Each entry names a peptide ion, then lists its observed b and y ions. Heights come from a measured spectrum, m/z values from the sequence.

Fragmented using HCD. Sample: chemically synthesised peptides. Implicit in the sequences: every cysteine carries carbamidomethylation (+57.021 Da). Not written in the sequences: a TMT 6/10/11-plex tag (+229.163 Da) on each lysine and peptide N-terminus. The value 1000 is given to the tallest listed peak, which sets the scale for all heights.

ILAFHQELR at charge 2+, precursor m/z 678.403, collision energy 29
175.119 (650) "y1"
288.203 (1000) "y2"
343.254 (960) "b1"
417.246 (120) "y3"
456.338 (280) "b2"
470.284 (190) "b6++"
527.375 (340) "b3"
534.806 (350) "b7++"
674.444 (260) "b4"
682.363 (220) "y5"
811.503 (160) "b5"
829.432 (250) "y6"
900.469 (350) "y7"
1013.553 (740) "y8"
1068.604 (540) "b7"
1181.688 (190) "b8"

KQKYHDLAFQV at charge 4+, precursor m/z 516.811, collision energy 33
118.086 (60) "y1"
246.145 (20) "y2"
412.607 (10) "b4+++"
458.294 (50) "b5+++"
496.636 (480) "b6+++"
534.331 (380) "b7+++"
558.010 (1000) "b8+++"
607.033 (220) "b9+++"
649.719 (80) "b10+++"
744.451 (20) "b6++"
800.993 (10) "b7++"
836.511 (40) "b8++"
910.045 (20) "b9++"

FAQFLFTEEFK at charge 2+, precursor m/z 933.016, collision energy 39
376.276 (530) "y1"
377.239 (720) "b1"
448.276 (640) "b2"
523.344 (540) "y2"
576.334 (1000) "b3"
652.387 (300) "y3"
723.403 (770) "b4"
781.429 (210) "y4"
836.487 (550) "b5"
882.477 (350) "y5"
983.555 (300) "b6"
1029.545 (370) "y6"
1084.603 (110) "b7"
1142.630 (190) "y7"
1213.646 (130) "b8"
1289.698 (160) "y8"
1342.688 (130) "b9"
1417.756 (70) "y9"
1488.794 (100) "y10"

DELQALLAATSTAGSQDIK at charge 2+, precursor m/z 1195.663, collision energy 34
345.197 (210) "b1"
376.276 (610) "y1"
474.240 (340) "b2"
489.360 (800) "y2"
587.324 (400) "b3"
604.387 (220) "y3"
715.382 (600) "b4"
732.445 (100) "y4"
786.419 (820) "b5"
819.477 (130) "y5"
876.499 (340) "y6"
899.504 (1000) "b6"
947.536 (250) "y7"
1012.588 (790) "b7"
1048.584 (190) "y8"
1083.625 (640) "b8"
1135.616 (250) "y9"
1154.662 (340) "b9"
1236.663 (390) "y10"
1255.710 (170) "b10"
1307.700 (540) "y11"
1378.738 (560) "y12"
1491.822 (280) "y13"
1514.826 (30) "b13"
1571.848 (30) "b14"
1604.906 (110) "y14"
1675.943 (100) "y15"
1804.001 (30) "y16"
1901.965 (50) "b17"

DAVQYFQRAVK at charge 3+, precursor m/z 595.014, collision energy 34
345.197 (610) "b1"
351.745 (120) "y4++"
376.276 (1000) "y1"
415.774 (70) "y5++"
416.234 (340) "b2"
475.344 (360) "y2"
515.303 (500) "b3"
546.381 (720) "y3"
570.840 (100) "y7++"
619.330 (400) "b8++"
634.869 (170) "y8++"
643.361 (860) "b4"
654.849 (120) "b9++"
684.404 (210) "y9++"
704.383 (210) "b10++"
719.922 (750) "y10++"
806.425 (700) "b5"
953.493 (150) "b6"
1081.552 (60) "b7"

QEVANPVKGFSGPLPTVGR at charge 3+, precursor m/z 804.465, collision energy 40
120.081 (140) "imm. F"
175.119 (450) "y1"
232.140 (170) "y2"
331.209 (100) "y3"
358.229 (440) "b1"
432.257 (40) "y4"
442.253 (20) "y9++"
487.271 (880) "b2"
529.309 (330) "y5"
586.340 (600) "b3"
642.393 (40) "y6"
657.377 (570) "b4"
662.903 (240) "b8++"
691.414 (160) "b9++"
722.927 (160) "y12++"
739.446 (200) "y7"
764.948 (140) "b10++"
771.420 (1000) "b5"
796.468 (260) "y8"
808.464 (130) "b11++"
820.988 (430) "y14++"
836.975 (340) "b12++"
868.473 (100) "b6"
878.009 (110) "y15++"
883.500 (280) "y9"
885.501 (90) "b13++"
913.528 (100) "y16++"
942.043 (120) "b14++"
963.062 (70) "y17++"
967.541 (160) "b7"
1027.583 (90) "y18++"
1030.568 (160) "y10"
1087.589 (680) "y11"
1119.138 (110) "b18++"
1444.847 (190) "y12"
1543.916 (40) "y13"
1640.969 (120) "y14"
1755.011 (20) "y15"

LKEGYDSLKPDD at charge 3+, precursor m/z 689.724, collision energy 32
249.072 (13) "y2"
343.254 (39) "b1"
346.124 (247) "y3"
350.760 (52) "b2++"
415.281 (247) "b3++"
443.792 (91) "b4++"
525.323 (117) "b5++"
582.837 (1000) "b6++"
626.353 (182) "b7++"
682.895 (156) "b8++"
703.382 (143) "y4"
816.466 (52) "y5"
861.524 (312) "b9++"
862.959 (104) "y11++"
903.498 (364) "y6"
1018.525 (65) "y7"
1164.667 (39) "b6"
1181.589 (26) "y8"
1238.610 (65) "y9"
1364.783 (26) "b8"
1367.653 (13) "y10"

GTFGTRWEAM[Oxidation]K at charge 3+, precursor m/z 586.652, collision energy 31
262.159 (50) "y2++"
287.192 (110) "b1"
297.678 (110) "y3++"
376.276 (650) "y1"
388.239 (140) "b2"
425.243 (1000) "b6++"
455.239 (70) "y5++"
518.282 (110) "b7++"
523.311 (260) "y2"
533.289 (60) "y6++"
535.308 (270) "b3"
582.804 (820) "b8++"
583.813 (110) "y7++"
592.329 (230) "b4"
594.348 (670) "y3"
612.324 (90) "y8++"
618.322 (190) "b9++"
685.858 (100) "y9++"
691.840 (160) "b10++"
693.377 (270) "b5"
723.391 (270) "y4"
909.470 (270) "y5"

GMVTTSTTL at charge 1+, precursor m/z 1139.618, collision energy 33
233.150 (20) "y2"
287.192 (230) "b1"
418.232 (930) "b2"
517.301 (1000) "b3"
522.277 (10) "y5"
618.348 (890) "b4"
623.325 (10) "y6"
719.396 (610) "b5"
806.428 (540) "b6"
907.476 (390) "b7"
1008.523 (270) "b8"

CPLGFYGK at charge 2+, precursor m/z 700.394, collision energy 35
376.276 (190) "y1"
390.201 (1000) "b1"
433.297 (350) "y2"
487.254 (50) "b2"
505.797 (70) "y7++"
596.361 (340) "y3"
600.338 (160) "b3"
657.359 (120) "b4"
743.429 (120) "y4"
800.450 (350) "y5"
804.428 (190) "b5"
913.534 (70) "y6"
967.491 (80) "b6"
1010.587 (860) "y7"
1024.512 (50) "b7"

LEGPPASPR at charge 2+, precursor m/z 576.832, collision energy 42
175.119 (290) "y1"
272.172 (290) "y2"
341.188 (20) "y7++"
343.254 (430) "b1"
359.204 (90) "y3"
430.241 (20) "y4"
472.297 (520) "b2"
527.294 (80) "y5"
529.318 (1000) "b3"
624.346 (170) "y6"
626.371 (200) "b4"
681.368 (670) "y7"
723.424 (30) "b5"
794.461 (210) "b6"
810.410 (240) "y8"
881.493 (150) "b7"

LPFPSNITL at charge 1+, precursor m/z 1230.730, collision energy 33
233.150 (20) "y2"
343.254 (1000) "b1"
440.307 (220) "b2"
587.375 (820) "b3"
644.361 (460) "y6"
684.428 (10) "b4"
771.460 (80) "b5"
791.430 (80) "y7"
885.503 (340) "b6"
888.483 (390) "y8"
998.587 (170) "b7"
1099.635 (80) "b8"

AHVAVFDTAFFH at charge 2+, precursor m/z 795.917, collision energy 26
156.077 (1000) "y1"
301.207 (90) "b1"
303.145 (570) "y2"
427.758 (30) "b6++"
438.266 (90) "b2"
450.214 (170) "y3"
485.271 (90) "b7++"
521.251 (40) "y4"
535.795 (180) "b8++"
537.335 (140) "b3"
571.314 (420) "b9++"
608.372 (110) "b4"
622.298 (170) "y5"
644.848 (280) "b10++"
707.440 (140) "b5"
718.382 (100) "b11++"
737.325 (20) "y6"
854.509 (70) "b6"
884.394 (40) "y7"
969.536 (240) "b7"
1054.499 (60) "y9"
1070.583 (40) "b8"
1141.620 (180) "b9"
1288.689 (330) "b10"
1290.627 (40) "y11"
1435.757 (370) "b11"